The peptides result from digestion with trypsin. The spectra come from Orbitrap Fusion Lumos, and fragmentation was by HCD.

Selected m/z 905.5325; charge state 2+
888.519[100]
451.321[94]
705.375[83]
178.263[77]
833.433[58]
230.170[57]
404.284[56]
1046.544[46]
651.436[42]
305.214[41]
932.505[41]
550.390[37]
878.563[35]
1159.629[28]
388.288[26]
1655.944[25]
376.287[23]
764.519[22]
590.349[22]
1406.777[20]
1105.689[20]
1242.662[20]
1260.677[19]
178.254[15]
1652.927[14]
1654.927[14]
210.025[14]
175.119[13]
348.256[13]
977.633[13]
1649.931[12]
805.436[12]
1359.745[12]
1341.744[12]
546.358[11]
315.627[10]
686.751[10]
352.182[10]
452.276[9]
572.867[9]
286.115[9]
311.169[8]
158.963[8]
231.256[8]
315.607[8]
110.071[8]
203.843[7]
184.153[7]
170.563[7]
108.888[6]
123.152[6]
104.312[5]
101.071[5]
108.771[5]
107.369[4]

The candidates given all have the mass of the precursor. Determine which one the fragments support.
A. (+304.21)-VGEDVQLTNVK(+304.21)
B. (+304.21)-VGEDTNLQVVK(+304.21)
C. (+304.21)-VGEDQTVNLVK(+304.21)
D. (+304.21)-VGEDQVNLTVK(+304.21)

D; (+304.21)-VGEDQVNLTVK(+304.21).

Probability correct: 0.99
Assignments:
immonium Q: 101.07
cleaved tag: 305.21
a(1): 376.29
b(1): 404.28
y(1): 451.32
y(2): 550.39
b(3): 590.35
y(3): 651.44
b(4): 705.38
y(4): 764.52
a(5): 805.44
b(5): 833.43
y(5): 878.56
b(6): 932.51
y(6): 977.63
b(7): 1046.54
y(7): 1105.69
b(8): 1159.63
b(9)-H2O: 1242.66
b(9): 1260.68
b(10)-H2O: 1341.74
b(10): 1359.75
y(10): 1406.78